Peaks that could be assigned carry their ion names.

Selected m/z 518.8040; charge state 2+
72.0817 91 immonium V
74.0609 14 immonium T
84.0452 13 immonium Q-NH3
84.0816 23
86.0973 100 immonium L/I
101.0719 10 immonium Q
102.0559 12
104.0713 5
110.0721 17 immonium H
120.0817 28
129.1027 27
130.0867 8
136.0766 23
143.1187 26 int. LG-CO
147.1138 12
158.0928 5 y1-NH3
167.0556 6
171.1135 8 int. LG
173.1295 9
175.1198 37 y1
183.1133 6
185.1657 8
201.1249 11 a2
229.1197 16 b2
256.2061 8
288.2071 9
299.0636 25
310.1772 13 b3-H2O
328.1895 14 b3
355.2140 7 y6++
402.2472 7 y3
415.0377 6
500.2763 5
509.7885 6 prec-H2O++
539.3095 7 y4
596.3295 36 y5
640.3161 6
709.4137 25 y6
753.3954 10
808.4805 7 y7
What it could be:
1. [+27.9949]-VTVLGHVQR (85%)
2. something else (15%)
Molecular formula: C45H77N15O13; Theoretical neutral mass: 1035.5825 Da; Matched intensity: 66%; Cleavages seen: 6 of 8; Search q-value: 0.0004; Measured neutral mass: 1035.593 Da

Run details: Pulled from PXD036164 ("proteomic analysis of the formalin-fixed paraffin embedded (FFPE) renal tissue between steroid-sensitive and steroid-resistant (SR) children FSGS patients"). In terms of species, the sample is from Homo sapiens. Sample details: material: kidney biopsy, formalin-fixed paraffin-embedded; clinical group: focal segmental glomerulosclerosis (children). The protein sample was treated with trypsin for digestion. Spectra from Q Exactive HF, fragmentation method HCD.